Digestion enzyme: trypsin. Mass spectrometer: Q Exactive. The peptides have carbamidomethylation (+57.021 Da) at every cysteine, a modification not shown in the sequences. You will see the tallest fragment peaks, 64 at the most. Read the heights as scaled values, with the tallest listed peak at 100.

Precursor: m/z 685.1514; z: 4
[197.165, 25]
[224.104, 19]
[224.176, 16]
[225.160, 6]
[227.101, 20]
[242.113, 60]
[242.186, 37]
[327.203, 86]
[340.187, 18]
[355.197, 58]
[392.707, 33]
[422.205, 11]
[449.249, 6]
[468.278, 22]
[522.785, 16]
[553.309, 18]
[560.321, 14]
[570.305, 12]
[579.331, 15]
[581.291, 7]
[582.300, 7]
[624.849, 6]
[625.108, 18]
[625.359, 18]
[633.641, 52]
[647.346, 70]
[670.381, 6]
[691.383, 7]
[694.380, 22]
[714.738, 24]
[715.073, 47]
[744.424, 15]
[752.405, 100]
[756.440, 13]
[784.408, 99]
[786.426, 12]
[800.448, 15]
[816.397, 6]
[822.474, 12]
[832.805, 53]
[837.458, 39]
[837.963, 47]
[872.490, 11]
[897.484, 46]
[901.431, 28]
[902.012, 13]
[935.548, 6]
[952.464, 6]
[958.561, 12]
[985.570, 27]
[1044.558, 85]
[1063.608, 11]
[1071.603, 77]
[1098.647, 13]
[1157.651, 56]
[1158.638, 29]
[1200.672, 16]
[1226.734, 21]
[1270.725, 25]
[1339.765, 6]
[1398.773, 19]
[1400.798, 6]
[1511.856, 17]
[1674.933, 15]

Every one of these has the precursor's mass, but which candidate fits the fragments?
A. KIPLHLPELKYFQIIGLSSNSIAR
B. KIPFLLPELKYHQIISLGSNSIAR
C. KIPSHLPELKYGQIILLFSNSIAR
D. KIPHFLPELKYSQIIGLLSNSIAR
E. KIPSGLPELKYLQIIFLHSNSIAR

Final answer: E, KIPSGLPELKYLQIIFLHSNSIAR. The number of matched b and y ions is 5 for A, 5 for B, 5 for C, 5 for D and 27 for E.

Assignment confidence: confident
Explained peaks: {"224.104": "internal PSG-18", "224.176": "b2-18", "225.160": "b2-17", "227.101": "internal PE", "242.113": "internal PSG", "242.186": "b2", "340.187": "internal LPE", "355.197": "internal IPSG", "392.707": "y7^2", "449.249": "y8^2", "468.278": "b9^2", "522.785": "y9^2", "560.321": "y5", "579.331": "y10^2", "581.291": "internal PSGLPE", "647.346": "y6", "691.383": "y12-17^2", "714.738": "y18^3", "715.073": "y18^3 isotope", "744.424": "internal PELKYL", "756.440": "y13^2", "784.408": "y7", "800.448": "y21^3", "822.474": "b8", "832.805": "y22^3", "837.963": "y14^2", "897.484": "y8", "902.012": "y15^2", "935.548": "b9", "958.561": "y16^2", "1044.558": "y9", "1071.603": "y18^2", "1157.651": "y10", "1226.734": "b11", "1270.725": "y11", "1398.773": "y12", "1511.856": "y13", "1674.933": "y14"}